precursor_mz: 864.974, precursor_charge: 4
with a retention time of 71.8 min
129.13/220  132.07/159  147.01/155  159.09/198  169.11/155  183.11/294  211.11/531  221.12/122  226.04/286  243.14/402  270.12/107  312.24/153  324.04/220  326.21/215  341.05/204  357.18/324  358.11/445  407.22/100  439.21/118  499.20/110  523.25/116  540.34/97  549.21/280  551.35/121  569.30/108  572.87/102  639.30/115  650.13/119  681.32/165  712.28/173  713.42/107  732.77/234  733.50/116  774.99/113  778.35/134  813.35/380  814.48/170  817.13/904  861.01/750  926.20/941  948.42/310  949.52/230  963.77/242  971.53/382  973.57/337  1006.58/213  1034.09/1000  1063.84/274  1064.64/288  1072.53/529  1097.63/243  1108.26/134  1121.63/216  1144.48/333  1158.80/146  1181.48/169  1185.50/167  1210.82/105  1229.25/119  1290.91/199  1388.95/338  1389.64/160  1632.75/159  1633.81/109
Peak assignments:
  147.01 y1+ +K
  357.18 y3+ +PL
  569.30 y5+ +PD
  1632.75 y16+
  817.13 y16++
  971.53 y19++ +PLV
  1121.63 y22++ +GQD
  1185.50 y23++ +K
  1290.91 y25++ +PL
  1388.95 y27++ +PV
  926.20 y27+++
  1034.09 y30+++ +PII
  1072.53 y31+++ +D
  243.14 b2+ +NQ
  358.11 b3+ +D
  681.32 b6+ +PII
  778.35 b7+ +P
  129.13 y1-H2O+
  1006.58 y10-NH3+
  226.04 b2-NH3+
  341.05 b3-NH3+
  540.34 a5+
  551.35 y5-H2O+ or b5-NH3+
  1633.81 y16+ 13C
Sequence: NQDPIIPVPLKGQDPLVPAPTKDQGPTAPDPLK
Posterior probability: 0.90
Close rivals: nothing close
Modified residues: none | Explained intensity: 48% | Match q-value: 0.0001 | From protein: Microtubule-associated protein 6 (Map6, Q7TSJ2) | Position in protein: 841-873 | Species: Mus musculus | Precursor neutral mass: 3455.867 Da

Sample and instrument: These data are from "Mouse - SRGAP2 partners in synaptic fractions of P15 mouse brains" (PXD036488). This sample is of Mus musculus origin. Experimental condition: strain: Swiss; material: brain synaptic membrane fraction; time: postnatal day 15; extract: co-immunoprecipitation, on-bead tryptic digest. The peptides result from digestion with trypsin. Spectra from Orbitrap Fusion, fragmentation method HCD. Expect fragment mass errors of up to 0.5 m/z.